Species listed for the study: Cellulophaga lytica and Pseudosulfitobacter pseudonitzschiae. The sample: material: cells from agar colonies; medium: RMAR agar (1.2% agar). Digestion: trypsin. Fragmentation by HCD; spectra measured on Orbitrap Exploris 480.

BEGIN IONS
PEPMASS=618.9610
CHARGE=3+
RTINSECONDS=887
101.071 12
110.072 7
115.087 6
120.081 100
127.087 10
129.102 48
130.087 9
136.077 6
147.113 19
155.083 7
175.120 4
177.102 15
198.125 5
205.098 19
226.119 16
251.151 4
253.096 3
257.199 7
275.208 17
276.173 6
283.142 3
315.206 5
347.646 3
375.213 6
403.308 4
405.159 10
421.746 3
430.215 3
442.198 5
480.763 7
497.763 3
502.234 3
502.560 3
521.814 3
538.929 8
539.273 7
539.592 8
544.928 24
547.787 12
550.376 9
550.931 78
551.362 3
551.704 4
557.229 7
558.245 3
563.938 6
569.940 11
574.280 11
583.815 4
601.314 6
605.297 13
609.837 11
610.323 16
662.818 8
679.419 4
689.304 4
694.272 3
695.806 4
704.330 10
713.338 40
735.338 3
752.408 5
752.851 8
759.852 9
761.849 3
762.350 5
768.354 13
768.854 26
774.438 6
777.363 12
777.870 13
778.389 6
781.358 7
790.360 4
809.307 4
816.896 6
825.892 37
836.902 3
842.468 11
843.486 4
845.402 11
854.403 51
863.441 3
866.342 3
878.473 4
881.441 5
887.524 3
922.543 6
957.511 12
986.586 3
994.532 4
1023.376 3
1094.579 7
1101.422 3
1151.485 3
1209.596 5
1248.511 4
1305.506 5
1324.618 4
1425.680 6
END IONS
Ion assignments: y(1) at 147.11, y(2) at 275.21, y(3) at 403.31, y(4) at 550.38, y(5) at 679.42, y(6) at 842.47, y(6)^2+ at 421.75, y(7) at 957.51, y(8) at 1094.58, y(8)^2+ at 547.79, y(9) at 1209.60, y(9)^2+ at 605.30, y(10) at 1324.62, y(10)^2+ at 662.82, y(11) at 1425.68, y(11)^2+ at 713.34, y(12)^2+ at 777.36, y(13)^2+ at 825.89, y(13)^3+ at 550.93, y(14)^2+ at 854.40, y(14)^3+ at 569.94, b(2) at 205.10, b(4) at 430.22, b(11) at 1305.51, y(1)-H2O at 129.10, y(1)-NH3 at 130.09, y(2)-H2O at 257.20, y(8)-NH3^2+ at 539.27, y(11)-H2O^2+ at 704.33, y(12)-H2O^2+ at 768.35, y(12)-NH3^2+ at 768.85, y(13)-H2O^2+ at 816.90, y(14)-H2O^2+ at 845.40, a(2) at 177.10, internal-GP-CO at 127.09, internal-GP at 155.08, internal-PQ-CO at 198.13, internal-PQ at 226.12, internal-DH at 253.10, internal-FK at 276.17, internal-GPQ at 283.14, internal-PQTD at 442.20, immonium Q at 101.07, immonium H at 110.07, immonium F at 120.08, immonium Y at 136.08, y(12)^2+ iso1 at 777.87
Plausible peptides:
- FGPQTDDHDYEFKKK: 0.99
Formula: C84H119N21O27
Precursor mass error: +1.5 ppm
Cleavages seen: 14 of 14
Source protein: Translation initiation factor IF-3 (Celly_2406, F0RHF7)
Position in protein: 58-72
Observed mass: 1853.861 Da